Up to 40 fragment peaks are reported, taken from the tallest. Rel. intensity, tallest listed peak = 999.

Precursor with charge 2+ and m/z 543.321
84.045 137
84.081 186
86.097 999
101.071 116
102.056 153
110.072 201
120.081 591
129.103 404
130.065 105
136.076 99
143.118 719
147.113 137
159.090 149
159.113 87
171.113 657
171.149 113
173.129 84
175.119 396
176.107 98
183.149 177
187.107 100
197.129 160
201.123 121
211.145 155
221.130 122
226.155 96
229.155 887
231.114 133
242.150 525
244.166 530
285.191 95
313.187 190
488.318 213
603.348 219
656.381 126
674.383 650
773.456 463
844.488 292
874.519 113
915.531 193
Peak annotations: y1 (175.119) | y4 (488.318) | y5 (603.348) | y6 (674.383) | y7 (773.456) | y8 (844.488) | y9 (915.531) | b2 (171.113) | b3 (242.150) | b4 (313.187) | y6-H2O (656.381) | a2 (143.118) | a4 (285.191) | VT-CO internal (173.129) | VT internal (201.123) | immonium L/I (86.097)
Interpretation: GLAAVADLVTR
Match probability: 99%
Calculated mass: 1084.6241 Da
Intensity explained: 54%
Bonds covered: 7 of 10
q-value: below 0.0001
Protein: Winged helix DNA-binding domain-containing protein (FRAAL1614, Q0RQA7)
Residues: 237-247
Organism: Frankia alni
Measured neutral mass: 1084.627 Da
Order not fixed by the main ion series: G1-L2, L8-T10

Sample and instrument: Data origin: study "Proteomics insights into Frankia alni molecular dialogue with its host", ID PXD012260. This one is from Frankia alni ACN14a. Sample conditions: strain: ACN14a. Digestion of the proteins employed trypsin. The experiment used Q Exactive as its mass spectrometer.